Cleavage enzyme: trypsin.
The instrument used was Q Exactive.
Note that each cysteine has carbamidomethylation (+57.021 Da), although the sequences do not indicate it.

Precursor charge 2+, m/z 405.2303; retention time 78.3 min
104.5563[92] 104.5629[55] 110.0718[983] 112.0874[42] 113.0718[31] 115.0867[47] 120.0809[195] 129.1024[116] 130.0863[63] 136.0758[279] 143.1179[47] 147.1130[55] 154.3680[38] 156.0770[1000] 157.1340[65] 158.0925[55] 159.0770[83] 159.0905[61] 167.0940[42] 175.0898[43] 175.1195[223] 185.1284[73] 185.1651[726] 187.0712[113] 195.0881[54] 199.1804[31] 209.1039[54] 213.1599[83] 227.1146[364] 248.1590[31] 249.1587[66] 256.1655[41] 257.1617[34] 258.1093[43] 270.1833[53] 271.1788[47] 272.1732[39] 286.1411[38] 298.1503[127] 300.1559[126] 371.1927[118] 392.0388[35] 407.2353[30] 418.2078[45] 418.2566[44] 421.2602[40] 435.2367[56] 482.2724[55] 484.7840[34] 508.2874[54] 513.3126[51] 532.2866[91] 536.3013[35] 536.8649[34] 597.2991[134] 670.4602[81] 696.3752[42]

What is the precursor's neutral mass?
That works out to 808.446 Da: (m/z − 1.00728) × 2.

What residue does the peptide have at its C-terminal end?
The residue is histidine (H).

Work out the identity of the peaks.
156.0770: y1, 227.1146: y2, 298.1503: y3, 482.2724: y5, 597.2991: y6, 213.1599: b2, 209.1039: y2-H2O, 185.1651: a2, 157.1340: internal-AL-CO, 159.0770: internal-DA-CO, 185.1284: internal-AL, 187.0712: internal-DA, 256.1655: internal-ALA, 286.1411: internal-VDA, 300.1559: internal-DAL, 371.1927: internal-DALA, 110.0718: imm. H

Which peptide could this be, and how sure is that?
IVDALAAH
Est. probability: 0.99
Other candidates: none in contention

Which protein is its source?
UDP-N-acetylglucosamine 2-epimerase (L490_5010, A0ABR4RFA9), residues 355 to 362.

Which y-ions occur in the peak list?
y1, y2, y3, y5 and y6.